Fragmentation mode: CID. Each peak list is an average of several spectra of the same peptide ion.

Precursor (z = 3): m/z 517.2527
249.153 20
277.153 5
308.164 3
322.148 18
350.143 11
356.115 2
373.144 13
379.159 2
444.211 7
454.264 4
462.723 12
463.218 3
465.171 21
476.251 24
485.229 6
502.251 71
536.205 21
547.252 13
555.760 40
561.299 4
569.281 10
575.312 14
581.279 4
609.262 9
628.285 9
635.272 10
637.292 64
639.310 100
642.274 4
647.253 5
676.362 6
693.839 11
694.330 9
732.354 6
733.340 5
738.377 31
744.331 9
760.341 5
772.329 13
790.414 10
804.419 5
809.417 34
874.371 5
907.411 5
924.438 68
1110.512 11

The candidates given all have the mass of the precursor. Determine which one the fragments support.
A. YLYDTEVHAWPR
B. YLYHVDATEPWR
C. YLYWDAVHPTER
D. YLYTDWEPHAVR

C

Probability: 0.99
Explained peaks: a2 at 249.153; b2 at 277.153; internal AVH at 308.164; internal YW-CO at 322.148; internal YW at 350.143; internal WDA at 373.144; y8^2 at 462.723; y8^2 isotope at 463.218; internal YWD at 465.171; y4-NH3 at 485.229; y4 at 502.251; internal YWDA at 536.205; y9-NH3^2 at 547.252; y9^2 at 555.760; y10-H2O^2 at 628.285; y10^2 at 637.292; y5 at 639.310; y11^2 at 693.839; y11^2 isotope at 694.330; y6 at 738.377; y7 at 809.417; y8-NH3 at 907.411; y8 at 924.438; y9 at 1110.512